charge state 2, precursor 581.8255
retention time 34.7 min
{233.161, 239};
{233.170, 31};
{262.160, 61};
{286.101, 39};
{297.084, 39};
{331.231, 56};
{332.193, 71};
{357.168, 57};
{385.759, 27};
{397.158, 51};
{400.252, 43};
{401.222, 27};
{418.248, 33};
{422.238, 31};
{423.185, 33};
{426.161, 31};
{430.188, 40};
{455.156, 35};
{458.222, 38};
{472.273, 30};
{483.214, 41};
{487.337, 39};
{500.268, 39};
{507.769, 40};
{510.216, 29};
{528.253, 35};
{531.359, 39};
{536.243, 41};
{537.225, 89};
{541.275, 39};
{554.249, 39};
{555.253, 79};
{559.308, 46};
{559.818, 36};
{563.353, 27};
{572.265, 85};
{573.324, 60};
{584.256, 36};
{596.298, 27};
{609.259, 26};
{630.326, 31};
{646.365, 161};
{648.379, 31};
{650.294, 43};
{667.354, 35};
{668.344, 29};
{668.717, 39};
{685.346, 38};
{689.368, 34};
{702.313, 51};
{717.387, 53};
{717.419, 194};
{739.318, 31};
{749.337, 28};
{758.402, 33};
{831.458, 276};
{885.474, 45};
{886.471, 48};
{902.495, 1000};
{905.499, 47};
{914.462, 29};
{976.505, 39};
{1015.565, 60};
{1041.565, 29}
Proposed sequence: FIANADSILAK
Conf.: 99%
PTMs: none
Molecular formula: C53H87N13O16
Monoisotopic mass: 1161.6394 Da
Backbone bonds with an ion: 7 of 10
From protein: Aminotransferase (CCNA_01446, A0A0H3C7C8)
Location: 388-398
Species: Caulobacter vibrioides
Neutral mass: 1161.636 Da
Residues whose order the peaks leave open: S7-I8, L9-K11
Labelled peaks:
ion	m/z
a2	233.161
y3	331.231
b3	332.193
y5	531.359
precursor-NH3++	573.324
y6	646.365
b7-NH3	702.313
y7	717.419
y8	831.458
y9-NH3	885.474
y9-NH3 isotope	886.471
y9	902.495
y10	1015.565

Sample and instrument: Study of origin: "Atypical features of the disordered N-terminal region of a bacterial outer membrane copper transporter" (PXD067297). Sample origin: Caulobacter vibrioides NA1000. Experimental condition: strain: NA1000; medium: PYE. Enzymatic digestion was performed using trypsin. Note that the instrument was timsTOF Pro.